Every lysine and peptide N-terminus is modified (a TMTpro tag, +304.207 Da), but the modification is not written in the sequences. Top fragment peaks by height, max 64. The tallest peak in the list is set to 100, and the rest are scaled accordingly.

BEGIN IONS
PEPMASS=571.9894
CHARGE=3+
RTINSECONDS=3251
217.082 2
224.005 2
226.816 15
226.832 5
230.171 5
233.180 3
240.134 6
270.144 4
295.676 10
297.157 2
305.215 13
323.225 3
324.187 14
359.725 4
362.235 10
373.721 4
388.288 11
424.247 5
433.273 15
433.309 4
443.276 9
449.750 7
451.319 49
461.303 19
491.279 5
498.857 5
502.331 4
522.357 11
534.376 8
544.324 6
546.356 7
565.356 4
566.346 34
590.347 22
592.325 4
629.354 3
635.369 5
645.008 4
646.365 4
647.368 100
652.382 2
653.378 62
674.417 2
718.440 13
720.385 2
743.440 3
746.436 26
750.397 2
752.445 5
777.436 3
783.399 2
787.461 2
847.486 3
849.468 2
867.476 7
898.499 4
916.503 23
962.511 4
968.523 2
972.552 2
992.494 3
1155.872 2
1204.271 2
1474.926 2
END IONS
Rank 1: GVEGVTS(+27.99)VSDK (very likely)
Theoretical neutral mass: 1712.9442 Da | Matched intensity: 62% | Cleavages seen: 10 of 10 | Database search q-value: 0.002
Fragment matches: 217.082 [internal TS(+27.99)] | 305.215 [intact tag] | 362.235 [b1] | 433.309 [a2] | 451.319 [y1] | 461.303 [b2] | 566.346 [y2] | 590.347 [b3] | 629.354 [b4-H2O] | 635.369 [y3-H2O] | 647.368 [b4] | 653.378 [y3] | 718.440 [a5] | 746.436 [b5] | 752.445 [y4] | 847.486 [b6] | 849.468 [y5-H2O] | 867.476 [y5] | 962.511 [b7] | 968.523 [y6]

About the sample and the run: Proteolytic enzyme: trypsin. Spectra from Orbitrap Fusion Lumos.